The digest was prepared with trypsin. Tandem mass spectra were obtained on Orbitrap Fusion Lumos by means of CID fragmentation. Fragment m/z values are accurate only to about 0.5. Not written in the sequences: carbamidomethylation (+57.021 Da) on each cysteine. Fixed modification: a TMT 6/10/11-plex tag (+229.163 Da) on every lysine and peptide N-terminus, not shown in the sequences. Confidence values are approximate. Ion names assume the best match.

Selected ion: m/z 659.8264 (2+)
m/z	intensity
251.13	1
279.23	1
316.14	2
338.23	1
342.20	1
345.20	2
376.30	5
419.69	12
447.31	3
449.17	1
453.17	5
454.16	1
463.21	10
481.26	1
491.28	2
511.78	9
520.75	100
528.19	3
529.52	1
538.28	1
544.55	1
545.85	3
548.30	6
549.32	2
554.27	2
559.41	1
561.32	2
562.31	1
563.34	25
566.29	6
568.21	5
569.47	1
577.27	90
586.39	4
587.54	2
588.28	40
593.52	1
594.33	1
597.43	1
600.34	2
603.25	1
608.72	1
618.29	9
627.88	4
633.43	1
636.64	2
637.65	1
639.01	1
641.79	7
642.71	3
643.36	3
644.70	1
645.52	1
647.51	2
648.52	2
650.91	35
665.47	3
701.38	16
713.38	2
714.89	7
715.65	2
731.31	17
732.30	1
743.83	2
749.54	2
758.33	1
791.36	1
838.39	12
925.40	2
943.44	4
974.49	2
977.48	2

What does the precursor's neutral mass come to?
The calculation (m/z − 1.00728) × 2 returns 1317.638 Da.

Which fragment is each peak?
[(618.29, "y5"), (731.31, "y6"), (974.49, "y9"), (588.28, "b4"), (701.38, "b5"), (838.39, "b6"), (419.69, "b6++"), (520.75, "b8++"), (577.27, "b9++"), (713.38, "y6-H2O"), (511.78, "b8-H2O++"), (463.21, "y4-H2O or b7++"), (650.91, "p-H2O++"), (732.30, "y6 13C")]

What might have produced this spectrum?
DGADIHSDLF
Reliability: 99%
Alternatives: none in contention

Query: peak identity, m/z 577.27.
The identity of the m/z 577.27 peak is b9++: the first 9 residues (DGADIHSDL), charge 2+.

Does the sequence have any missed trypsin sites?
Missed cleavages: none.

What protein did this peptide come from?
DnaJ homolog subfamily A member 3, mitochondrial (Dnaja3, A6K4R9), residues 342 to 351; it is shared, with other genes numbering 1.